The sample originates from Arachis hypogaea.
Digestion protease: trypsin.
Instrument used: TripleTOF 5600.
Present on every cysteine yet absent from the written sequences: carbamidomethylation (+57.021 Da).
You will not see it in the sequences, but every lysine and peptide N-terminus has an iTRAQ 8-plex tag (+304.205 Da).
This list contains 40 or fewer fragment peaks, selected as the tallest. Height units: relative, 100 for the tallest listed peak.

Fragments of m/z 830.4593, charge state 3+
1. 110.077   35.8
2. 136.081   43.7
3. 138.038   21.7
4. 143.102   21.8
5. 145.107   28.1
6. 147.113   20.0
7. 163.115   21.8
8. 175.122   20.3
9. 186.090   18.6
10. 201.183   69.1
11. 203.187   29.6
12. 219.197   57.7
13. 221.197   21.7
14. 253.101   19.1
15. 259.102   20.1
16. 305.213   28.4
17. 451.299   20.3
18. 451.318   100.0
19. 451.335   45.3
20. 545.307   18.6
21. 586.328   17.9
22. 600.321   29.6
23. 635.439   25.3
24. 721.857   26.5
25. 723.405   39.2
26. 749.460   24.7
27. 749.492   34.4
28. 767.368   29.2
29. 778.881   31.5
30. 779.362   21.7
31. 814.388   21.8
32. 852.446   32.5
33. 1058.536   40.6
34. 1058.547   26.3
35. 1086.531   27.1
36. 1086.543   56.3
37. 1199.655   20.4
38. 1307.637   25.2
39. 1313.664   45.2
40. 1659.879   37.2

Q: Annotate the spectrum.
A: 451.318 (y1 +K), 635.439 (y3 +AI), 749.492 (y4 +N), 723.405 (b3 +RFD), 852.446 (b4 +E), 1086.543 (b6 +SF), 1199.655 (b7 +I), 600.321 (b7++), 1313.664 (b8 +N), 721.857 (b9++ +E), 778.881 (b10++ +N), 814.388 (b11++ +A), 1058.547 (a6), 305.213 (tag ion)

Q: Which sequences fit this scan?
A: RFDESFINENAINAIK, 99%

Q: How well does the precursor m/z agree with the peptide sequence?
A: The deviation from the calculated m/z of 830.4585 is +1.0 ppm.

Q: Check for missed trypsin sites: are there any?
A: The sequence shows 1: after R1.